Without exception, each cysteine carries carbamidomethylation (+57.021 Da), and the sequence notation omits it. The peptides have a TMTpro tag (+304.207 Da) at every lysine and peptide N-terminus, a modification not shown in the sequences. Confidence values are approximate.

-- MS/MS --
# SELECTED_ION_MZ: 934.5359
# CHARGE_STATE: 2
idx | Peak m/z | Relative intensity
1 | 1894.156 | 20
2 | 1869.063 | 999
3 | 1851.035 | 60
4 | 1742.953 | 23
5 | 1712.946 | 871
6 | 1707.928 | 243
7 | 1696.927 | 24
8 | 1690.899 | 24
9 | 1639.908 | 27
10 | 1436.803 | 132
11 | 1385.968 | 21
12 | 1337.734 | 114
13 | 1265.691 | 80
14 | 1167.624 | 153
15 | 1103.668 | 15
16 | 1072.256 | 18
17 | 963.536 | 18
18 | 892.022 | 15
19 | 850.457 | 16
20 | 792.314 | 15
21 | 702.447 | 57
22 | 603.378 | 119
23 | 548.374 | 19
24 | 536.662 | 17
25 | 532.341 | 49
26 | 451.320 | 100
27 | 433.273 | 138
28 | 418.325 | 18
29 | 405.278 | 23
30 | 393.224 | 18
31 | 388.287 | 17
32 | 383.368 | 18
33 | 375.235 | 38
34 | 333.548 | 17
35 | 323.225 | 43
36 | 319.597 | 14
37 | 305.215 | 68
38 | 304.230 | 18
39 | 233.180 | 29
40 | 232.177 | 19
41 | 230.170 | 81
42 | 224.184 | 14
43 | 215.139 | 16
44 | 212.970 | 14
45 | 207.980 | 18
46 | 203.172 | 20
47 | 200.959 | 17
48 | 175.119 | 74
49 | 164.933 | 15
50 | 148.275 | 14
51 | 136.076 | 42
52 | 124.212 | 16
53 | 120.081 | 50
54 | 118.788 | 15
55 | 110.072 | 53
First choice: QVAVGFLTLMESLR (0.90)
Elemental formula: C78[13C]7H143N19[15N]2O23S | Mass error: +0.6 ppm | Share of listed intensity explained: 17% | Bond coverage: 6 of 13 | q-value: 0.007 | From protein: Ubiquitin carboxyl-terminal hydrolase MINDY (MINDY3, A0A9F2NQV6) | Observed mass: 1867.057 Da | Order not fixed by the main ion series: G5-E11, S12-L13
Interpreted peaks:
b_1	433.27
b_3	603.38
y_11	1265.69
y_1	175.12
whole tag	305.22
b_4	702.45
imm F	120.08
b_2	532.34
y_3	375.24
a_1	405.28

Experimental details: Source species: Python bivittatus. Sample details: material: heart ventricle tissue; mixed: pooled feeding timepoints (TMT multiplex). The proteins had been digested by trypsin. Data were collected on Q Exactive HF-X. Fragment m/z values are singly charged equivalents where a charge could be assigned, and as recorded otherwise.